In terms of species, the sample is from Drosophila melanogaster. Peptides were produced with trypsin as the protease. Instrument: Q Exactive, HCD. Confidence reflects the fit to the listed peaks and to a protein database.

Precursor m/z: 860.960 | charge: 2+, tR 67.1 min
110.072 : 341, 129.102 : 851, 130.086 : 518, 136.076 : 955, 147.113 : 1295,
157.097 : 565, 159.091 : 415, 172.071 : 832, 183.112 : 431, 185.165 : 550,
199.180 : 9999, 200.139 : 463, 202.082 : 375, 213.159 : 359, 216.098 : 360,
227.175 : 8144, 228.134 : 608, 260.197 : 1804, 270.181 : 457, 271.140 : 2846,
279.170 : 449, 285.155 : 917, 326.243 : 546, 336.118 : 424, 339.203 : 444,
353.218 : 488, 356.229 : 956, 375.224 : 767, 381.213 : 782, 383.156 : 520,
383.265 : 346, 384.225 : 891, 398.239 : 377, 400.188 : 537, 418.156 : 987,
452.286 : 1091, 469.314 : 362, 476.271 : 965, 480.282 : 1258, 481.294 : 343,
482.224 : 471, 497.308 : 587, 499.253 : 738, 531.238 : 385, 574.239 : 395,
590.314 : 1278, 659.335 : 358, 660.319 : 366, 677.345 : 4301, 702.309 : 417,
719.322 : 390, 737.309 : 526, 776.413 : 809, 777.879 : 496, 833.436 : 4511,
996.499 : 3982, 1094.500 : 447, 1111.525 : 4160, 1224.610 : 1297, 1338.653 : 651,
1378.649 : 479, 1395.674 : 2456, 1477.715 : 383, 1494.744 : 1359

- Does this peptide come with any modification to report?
  The answer is no.

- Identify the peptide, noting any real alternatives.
  LIVGNLDYGVSNTDIK - 99%

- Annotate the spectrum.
  - 129.102: y1-H2O
- 130.086: y1-NH3
- 136.076: imm. Y
- 147.113: y1
- 157.097: int VG
- 172.071: int GN
- 185.165: int IV-CO
- 199.180: a2
- 200.139: int NL-CO
- 202.082: int SN
- 213.159: int IV
- 216.098: int NT
- 227.175: b2
- 228.134: int NL
- 260.197: y2
- 270.181: int IVG
- 271.140: int VGN
- 285.155: int GNL
- 326.243: b3
- 336.118: int DYG
- 375.224: y3
- 383.265: b4
- 384.225: int IVGN
- 418.156: int SNTD
- 469.314: a5
- 476.271: y4
- 480.282: b5-NH3
- 497.308: b5
- 590.314: y5
- 659.335: y6-H2O
- 660.319: y6-NH3
- 677.345: y6
- 776.413: y7
- 833.436: y8
- 996.499: y9
- 1094.500: y10-NH3
- 1111.525: y10
- 1224.610: y11
- 1338.653: y12
- 1378.649: y13-NH3
- 1395.674: y13
- 1477.715: y14-NH3
- 1494.744: y14

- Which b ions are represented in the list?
  b2, b3, b4 and b5.